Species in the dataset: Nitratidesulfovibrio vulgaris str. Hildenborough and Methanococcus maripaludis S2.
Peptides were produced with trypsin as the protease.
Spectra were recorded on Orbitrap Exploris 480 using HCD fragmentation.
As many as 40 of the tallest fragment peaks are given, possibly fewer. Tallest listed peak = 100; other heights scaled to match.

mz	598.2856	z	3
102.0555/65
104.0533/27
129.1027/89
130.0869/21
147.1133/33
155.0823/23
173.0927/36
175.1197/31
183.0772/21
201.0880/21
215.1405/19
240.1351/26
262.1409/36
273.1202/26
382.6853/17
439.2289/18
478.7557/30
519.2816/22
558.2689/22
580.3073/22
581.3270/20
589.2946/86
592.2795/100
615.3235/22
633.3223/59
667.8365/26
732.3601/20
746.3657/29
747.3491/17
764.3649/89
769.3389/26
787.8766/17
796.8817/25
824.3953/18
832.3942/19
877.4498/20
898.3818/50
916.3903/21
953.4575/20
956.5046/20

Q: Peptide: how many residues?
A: Residues: 15.

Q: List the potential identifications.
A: EAEEKAEEIMNKEDK, 99%

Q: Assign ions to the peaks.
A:
| m/z | ion |
|---|---|
| 592.28 | precursor-H2O^3+ |
| 764.36 | y6 |
| 129.10 | y1-H2O |
| 102.06 | a1 |
| 633.32 | y5 |
| 898.38 | b8-H2O |
| 262.14 | y2 |
| 173.09 | a2 |
| 147.11 | y1 |
| 104.05 | immonium M |
| 667.84 | y11^2+ |
| 769.34 | b7-H2O |
| 796.88 | y13^2+ |
| 519.28 | y4 |
| 201.09 | b2 |
| 183.08 | b2-H2O |
| 916.39 | b8 |
| 130.09 | y1-NH3 |
| 877.45 | y7 |
| 732.36 | y12^2+ |
| 832.39 | y14^2+ |
| 439.23 | y7^2+ |
| 382.69 | y6^2+ |
| 787.88 | y13-H2O^2+ |

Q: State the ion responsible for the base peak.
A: m/z 592.2795 is precursor-H2O^3+: the whole peptide after loss of water.

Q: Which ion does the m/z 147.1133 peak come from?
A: The annotation at m/z 147.1133 is y1, which stands for the last residue (K), charge 1+.